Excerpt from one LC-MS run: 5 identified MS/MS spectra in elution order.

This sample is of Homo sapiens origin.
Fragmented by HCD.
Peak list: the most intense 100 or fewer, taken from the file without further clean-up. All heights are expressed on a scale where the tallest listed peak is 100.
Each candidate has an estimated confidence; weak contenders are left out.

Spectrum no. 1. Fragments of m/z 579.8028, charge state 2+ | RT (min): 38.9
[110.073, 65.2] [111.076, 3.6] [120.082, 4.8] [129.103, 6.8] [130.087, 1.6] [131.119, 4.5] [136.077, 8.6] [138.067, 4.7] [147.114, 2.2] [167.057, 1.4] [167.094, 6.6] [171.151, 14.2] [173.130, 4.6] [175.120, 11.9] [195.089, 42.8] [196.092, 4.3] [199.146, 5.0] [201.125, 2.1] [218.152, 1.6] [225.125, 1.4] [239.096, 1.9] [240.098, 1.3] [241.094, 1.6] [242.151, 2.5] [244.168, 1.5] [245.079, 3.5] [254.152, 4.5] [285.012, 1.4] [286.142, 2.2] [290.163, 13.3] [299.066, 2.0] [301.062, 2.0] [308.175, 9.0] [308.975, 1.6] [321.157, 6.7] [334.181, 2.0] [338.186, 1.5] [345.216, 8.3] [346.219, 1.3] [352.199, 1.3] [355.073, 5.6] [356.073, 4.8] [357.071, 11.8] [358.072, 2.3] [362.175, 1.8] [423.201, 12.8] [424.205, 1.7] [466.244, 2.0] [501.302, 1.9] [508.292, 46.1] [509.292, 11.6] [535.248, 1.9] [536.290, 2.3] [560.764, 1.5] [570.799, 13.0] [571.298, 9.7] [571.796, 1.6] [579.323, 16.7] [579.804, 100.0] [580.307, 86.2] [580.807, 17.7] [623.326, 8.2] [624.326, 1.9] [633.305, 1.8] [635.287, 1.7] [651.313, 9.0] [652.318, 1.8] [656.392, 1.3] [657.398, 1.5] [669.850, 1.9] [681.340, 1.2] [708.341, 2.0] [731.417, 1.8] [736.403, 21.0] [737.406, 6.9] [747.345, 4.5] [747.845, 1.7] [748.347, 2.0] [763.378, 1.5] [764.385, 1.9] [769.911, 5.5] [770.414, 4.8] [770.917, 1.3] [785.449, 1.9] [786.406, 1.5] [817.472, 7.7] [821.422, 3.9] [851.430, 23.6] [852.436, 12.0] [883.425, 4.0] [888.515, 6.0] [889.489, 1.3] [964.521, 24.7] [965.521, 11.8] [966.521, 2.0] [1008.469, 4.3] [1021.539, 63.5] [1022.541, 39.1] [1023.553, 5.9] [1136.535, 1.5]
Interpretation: HGLDIDGIYR
ID confidence: near certain, 99%
Annotation:
* 175.120 = y1
* 338.186 = y2
* 508.292 = y4
* 623.326 = y5
* 736.403 = y6
* 851.430 = y7
* 964.521 = y8
* 1021.539 = y9
* 195.089 = b2
* 308.175 = b3
* 423.201 = b4
* 536.290 = b5
* 651.313 = b6
* 708.341 = b7
* 821.422 = b8
* 321.157 = y2-NH3
* 290.163 = b3-H2O
* 633.305 = b6-H2O
* 167.094 = a2
* 570.799 = prec-H2O²⁺
* 579.804 = prec²⁺
* 286.142 = internal GLD
* 334.181 = internal GIY
* 110.073 = Imm-H
* 136.077 = Imm-Y
* 111.076 = Imm-H M+1
* 196.092 = b2 M+1
* 424.205 = b4 M+1
* 509.292 = y4 M+1
* 571.298 = prec-H2O²⁺ M+1
* 571.796 = prec-H2O²⁺ M+2
* 580.307 = prec²⁺ M+1
* 580.807 = prec²⁺ M+2
* 624.326 = y5 M+1
* 652.318 = b6 M+1
* 737.406 = y6 M+1
* 852.436 = y7 M+1
* 965.521 = y8 M+1
* 966.521 = y8 M+2
* 1022.541 = y9 M+1
* 1023.553 = y9 M+2

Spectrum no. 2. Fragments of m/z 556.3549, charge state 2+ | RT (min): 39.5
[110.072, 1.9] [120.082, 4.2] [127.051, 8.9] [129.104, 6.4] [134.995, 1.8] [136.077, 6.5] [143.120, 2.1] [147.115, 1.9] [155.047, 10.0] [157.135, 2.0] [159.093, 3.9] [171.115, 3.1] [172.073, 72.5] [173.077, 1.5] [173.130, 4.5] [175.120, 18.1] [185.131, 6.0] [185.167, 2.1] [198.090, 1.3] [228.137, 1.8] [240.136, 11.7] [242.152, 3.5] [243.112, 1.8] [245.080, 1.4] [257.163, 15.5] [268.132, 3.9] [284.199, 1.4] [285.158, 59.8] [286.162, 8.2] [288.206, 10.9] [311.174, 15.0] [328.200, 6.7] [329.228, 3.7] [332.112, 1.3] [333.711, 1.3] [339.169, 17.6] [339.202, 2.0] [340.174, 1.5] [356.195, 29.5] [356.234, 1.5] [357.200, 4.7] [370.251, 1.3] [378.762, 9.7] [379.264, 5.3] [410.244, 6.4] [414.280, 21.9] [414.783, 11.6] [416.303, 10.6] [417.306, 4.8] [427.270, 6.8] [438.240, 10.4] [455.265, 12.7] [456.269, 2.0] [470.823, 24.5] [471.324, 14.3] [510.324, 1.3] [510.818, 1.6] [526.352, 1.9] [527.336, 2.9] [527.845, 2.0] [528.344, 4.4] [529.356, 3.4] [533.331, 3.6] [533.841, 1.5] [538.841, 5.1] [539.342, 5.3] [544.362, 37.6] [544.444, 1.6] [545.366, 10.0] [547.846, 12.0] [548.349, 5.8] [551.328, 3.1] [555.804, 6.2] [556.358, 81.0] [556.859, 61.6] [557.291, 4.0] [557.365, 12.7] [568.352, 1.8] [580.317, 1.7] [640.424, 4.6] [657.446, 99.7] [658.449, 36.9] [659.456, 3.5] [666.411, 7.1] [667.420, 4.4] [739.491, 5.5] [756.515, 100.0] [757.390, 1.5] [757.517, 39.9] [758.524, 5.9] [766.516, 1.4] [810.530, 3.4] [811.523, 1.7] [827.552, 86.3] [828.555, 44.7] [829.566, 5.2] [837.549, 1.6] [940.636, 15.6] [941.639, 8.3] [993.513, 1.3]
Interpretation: GNLAVIQKLR
ID confidence: near certain, 99%
Annotation:
* 175.120 = y1
* 288.206 = y2
* 416.303 = y3
* 544.362 = y4
* 657.446 = y5
* 329.228 = y5²⁺
* 756.515 = y6
* 378.762 = y6²⁺
* 827.552 = y7
* 414.280 = y7²⁺
* 940.636 = y8
* 470.823 = y8²⁺
* 527.845 = y9²⁺
* 172.073 = b2
* 285.158 = b3
* 356.195 = b4
* 455.265 = b5
* 568.352 = b6
* 526.352 = y4-H2O
* 527.336 = y4-NH3
* 640.424 = y5-NH3
* 739.491 = y6-NH3
* 370.251 = y6-NH3²⁺
* 810.530 = y7-NH3
* 155.047 = b2-NH3
* 268.132 = b3-NH3
* 339.169 = b4-NH3
* 438.240 = b5-NH3
* 551.328 = b6-NH3
* 257.163 = a3
* 328.200 = a4
* 427.270 = a5
* 547.846 = prec-NH3²⁺
* 556.358 = prec²⁺
* 143.120 = internal AV-CO
* 157.135 = internal LA-CO
* 171.115 = internal AV
* 185.131 = internal LA
* 228.137 = internal NL
* 242.152 = internal IQ
* 284.199 = internal LAV
* 173.077 = b2 M+1
* 286.162 = b3 M+1
* 340.174 = b4-NH3 M+1
* 357.200 = b4 M+1
* 379.264 = y6²⁺ M+1
* 414.783 = y7²⁺ M+1
* 417.306 = y3 M+1
* 456.269 = b5 M+1
* 471.324 = y8²⁺ M+1
* 545.366 = y4 M+1
* 548.349 = prec-NH3²⁺ M+1
* 556.859 = prec²⁺ M+1
* 557.365 = prec²⁺ M+2
* 658.449 = y5 M+1
* 659.456 = y5 M+2
* 757.517 = y6 M+1
* 758.524 = y6 M+2
* 828.555 = y7 M+1
* 941.639 = y8 M+1

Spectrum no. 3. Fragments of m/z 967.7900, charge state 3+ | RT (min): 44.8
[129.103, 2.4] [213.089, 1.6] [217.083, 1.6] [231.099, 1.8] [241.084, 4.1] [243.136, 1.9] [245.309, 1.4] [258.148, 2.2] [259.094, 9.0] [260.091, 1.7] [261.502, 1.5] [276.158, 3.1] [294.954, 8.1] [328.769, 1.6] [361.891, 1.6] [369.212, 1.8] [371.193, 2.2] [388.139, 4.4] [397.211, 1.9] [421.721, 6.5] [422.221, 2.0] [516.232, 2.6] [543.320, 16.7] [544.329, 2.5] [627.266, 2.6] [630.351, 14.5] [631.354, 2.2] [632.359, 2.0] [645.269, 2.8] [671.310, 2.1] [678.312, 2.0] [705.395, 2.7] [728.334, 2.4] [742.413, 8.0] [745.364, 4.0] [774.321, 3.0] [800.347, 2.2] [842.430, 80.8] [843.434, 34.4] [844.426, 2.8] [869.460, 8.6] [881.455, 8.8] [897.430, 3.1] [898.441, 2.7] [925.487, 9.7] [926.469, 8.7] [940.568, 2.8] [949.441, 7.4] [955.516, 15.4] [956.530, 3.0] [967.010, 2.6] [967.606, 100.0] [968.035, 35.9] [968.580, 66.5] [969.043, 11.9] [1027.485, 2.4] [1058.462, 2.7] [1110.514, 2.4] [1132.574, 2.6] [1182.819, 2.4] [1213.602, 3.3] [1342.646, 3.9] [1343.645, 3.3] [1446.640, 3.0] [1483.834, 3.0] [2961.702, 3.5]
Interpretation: SSTINNQAVETDEGIEEEIPDSPGIEK
ID confidence: very likely, 90%
Annotation:
* 276.158 = y2
* 543.320 = y5
* 630.351 = y6
* 842.430 = y8
* 421.721 = y8²⁺
* 955.516 = y9
* 1213.602 = y11
* 1342.646 = y12
* 1446.640 = b14
* 129.103 = y1-H2O
* 258.148 = y2-H2O
* 371.193 = b4-H2O
* 728.334 = b7-NH3
* 1027.485 = b10-NH3
* 213.089 = internal PD
* 217.083 = internal TD
* 231.099 = internal ET
* 241.084 = internal EE-H2O
* 243.136 = internal IE
* 259.094 = internal EE
* 388.139 = internal EEE
* 397.211 = internal PGIE
* 422.221 = y8²⁺ M+1
* 631.354 = y6 M+1
* 843.434 = y8 M+1
* 1343.645 = y12 M+1

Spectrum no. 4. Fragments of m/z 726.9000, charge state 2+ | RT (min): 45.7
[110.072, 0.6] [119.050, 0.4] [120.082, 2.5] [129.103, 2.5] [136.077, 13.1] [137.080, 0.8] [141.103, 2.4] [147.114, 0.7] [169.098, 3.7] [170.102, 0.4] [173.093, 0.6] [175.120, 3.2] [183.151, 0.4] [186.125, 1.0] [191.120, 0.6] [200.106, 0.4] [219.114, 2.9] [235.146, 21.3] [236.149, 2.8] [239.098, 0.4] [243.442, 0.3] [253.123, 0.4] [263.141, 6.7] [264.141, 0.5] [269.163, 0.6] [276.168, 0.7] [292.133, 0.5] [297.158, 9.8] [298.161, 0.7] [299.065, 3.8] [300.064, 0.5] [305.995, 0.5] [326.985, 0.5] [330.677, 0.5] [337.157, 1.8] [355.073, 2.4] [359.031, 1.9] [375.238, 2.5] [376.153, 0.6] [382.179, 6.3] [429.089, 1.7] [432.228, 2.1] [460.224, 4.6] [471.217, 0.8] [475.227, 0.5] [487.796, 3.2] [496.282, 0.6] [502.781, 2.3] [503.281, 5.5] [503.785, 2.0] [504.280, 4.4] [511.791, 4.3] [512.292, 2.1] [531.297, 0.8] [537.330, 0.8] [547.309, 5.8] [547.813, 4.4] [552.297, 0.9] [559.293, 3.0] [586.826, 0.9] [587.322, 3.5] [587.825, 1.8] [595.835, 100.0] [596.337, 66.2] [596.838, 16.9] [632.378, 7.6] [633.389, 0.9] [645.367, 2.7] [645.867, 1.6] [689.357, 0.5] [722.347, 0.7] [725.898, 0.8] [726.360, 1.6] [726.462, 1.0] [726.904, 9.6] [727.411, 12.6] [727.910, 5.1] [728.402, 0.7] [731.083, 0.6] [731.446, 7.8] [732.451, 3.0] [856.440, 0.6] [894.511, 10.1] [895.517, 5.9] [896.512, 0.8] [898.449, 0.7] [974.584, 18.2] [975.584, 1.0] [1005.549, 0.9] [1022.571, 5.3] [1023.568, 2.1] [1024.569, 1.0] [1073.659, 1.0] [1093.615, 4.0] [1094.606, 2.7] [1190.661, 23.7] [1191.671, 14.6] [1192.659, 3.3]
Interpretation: YVPAQYVKEVTR
ID confidence: near certain, 99%
Annotation:
* 175.120 = y1
* 276.168 = y2
* 375.238 = y3
* 632.378 = y5
* 731.446 = y6
* 894.511 = y7
* 1022.571 = y8
* 511.791 = y8²⁺
* 1093.615 = y9
* 547.309 = y9²⁺
* 1190.661 = y10
* 595.835 = y10²⁺
* 645.367 = y11²⁺
* 263.141 = b2
* 559.293 = b5
* 1005.549 = y8-NH3
* 502.781 = y8-H2O²⁺
* 503.281 = y8-NH3²⁺
* 586.826 = y10-H2O²⁺
* 587.322 = y10-NH3²⁺
* 235.146 = a2
* 531.297 = a5
* 726.904 = prec²⁺
* 141.103 = internal PA-CO
* 169.098 = internal PA
* 200.106 = internal AQ
* 292.133 = internal QY
* 297.158 = internal PAQ
* 460.224 = internal PAQY
* 136.077 = Imm-Y
* 137.080 = Imm-Y M+1
* 170.102 = internal PA M+1
* 236.149 = a2 M+1
* 298.161 = internal PAQ M+1
* 503.785 = y8-NH3²⁺ M+1
* 512.292 = y8²⁺ M+1
* 547.813 = y9²⁺ M+1
* 587.825 = y10-NH3²⁺ M+1
* 596.337 = y10²⁺ M+1
* 596.838 = y10²⁺ M+2
* 645.867 = y11²⁺ M+1
* 727.411 = prec²⁺ M+1
* 727.910 = prec²⁺ M+2
* 732.451 = y6 M+1
* 895.517 = y7 M+1
* 1023.568 = y8 M+1
* 1024.569 = y8 M+2
* 1191.671 = y10 M+1

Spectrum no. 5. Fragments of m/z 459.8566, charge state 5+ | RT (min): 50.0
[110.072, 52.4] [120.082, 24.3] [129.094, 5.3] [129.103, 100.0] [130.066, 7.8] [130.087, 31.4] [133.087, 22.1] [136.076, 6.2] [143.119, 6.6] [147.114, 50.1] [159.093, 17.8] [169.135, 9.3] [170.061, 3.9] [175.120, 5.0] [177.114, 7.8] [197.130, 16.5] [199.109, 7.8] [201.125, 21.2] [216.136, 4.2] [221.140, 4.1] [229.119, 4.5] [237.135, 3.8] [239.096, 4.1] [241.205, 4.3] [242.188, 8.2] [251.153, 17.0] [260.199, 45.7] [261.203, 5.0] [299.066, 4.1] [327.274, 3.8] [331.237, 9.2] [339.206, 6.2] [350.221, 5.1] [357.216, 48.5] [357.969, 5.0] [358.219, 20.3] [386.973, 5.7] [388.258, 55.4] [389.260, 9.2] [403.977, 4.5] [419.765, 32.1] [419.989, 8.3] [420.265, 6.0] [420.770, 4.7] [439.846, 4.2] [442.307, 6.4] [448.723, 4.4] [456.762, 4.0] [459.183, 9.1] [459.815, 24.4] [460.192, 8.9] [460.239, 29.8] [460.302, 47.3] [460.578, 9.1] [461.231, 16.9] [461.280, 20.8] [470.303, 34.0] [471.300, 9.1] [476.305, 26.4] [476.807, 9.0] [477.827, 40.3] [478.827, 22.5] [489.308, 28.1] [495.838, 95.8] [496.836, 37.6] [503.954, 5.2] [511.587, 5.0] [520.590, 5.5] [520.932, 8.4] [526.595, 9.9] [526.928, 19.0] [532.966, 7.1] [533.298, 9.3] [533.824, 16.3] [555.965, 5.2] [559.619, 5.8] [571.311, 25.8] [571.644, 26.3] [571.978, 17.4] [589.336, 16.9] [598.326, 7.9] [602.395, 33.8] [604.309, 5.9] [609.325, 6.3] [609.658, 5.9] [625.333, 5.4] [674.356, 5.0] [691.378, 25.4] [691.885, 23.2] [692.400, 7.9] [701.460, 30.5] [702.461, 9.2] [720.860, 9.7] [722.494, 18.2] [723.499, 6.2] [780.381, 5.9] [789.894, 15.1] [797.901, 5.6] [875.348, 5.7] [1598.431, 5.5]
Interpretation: KLDLNDSKWEDIHVITGALK
ID confidence: near certain, 99%
Annotation:
* 147.114 = y1
* 260.199 = y2
* 331.237 = y3
* 388.258 = y4
* 489.308 = y5
* 602.395 = y6
* 701.460 = y7
* 419.765 = y8²⁺
* 476.305 = y9²⁺
* 533.824 = y10²⁺
* 691.378 = y12²⁺
* 503.954 = y13³⁺
* 532.966 = y14³⁺
* 571.311 = y15³⁺
* 609.325 = y16³⁺
* 242.188 = b2
* 357.216 = b3
* 470.303 = b4
* 797.901 = b13²⁺
* 129.103 = y1-H2O
* 130.087 = y1-NH3
* 471.300 = y5-H2O
* 589.336 = y11-H2O²⁺
* 339.206 = b3-H2O
* 720.860 = b12-NH3²⁺
* 442.307 = a4
* 201.125 = internal LD-CO
* 216.136 = internal SK
* 229.119 = internal LD
* 237.135 = internal HV
* 251.153 = internal IH
* 350.221 = internal IHV
* 110.072 = Imm-H
* 159.093 = Imm-W
* 261.203 = y2 M+1
* 358.219 = b3 M+1
* 389.260 = y4 M+1
* 420.265 = y8²⁺ M+1
* 420.770 = y8²⁺ M+2
* 476.807 = y9²⁺ M+1
* 533.298 = y14³⁺ M+1
* 571.644 = y15³⁺ M+1
* 571.978 = y15³⁺ M+2
* 609.658 = y16³⁺ M+1
* 691.885 = y12²⁺ M+1
* 702.461 = y7 M+1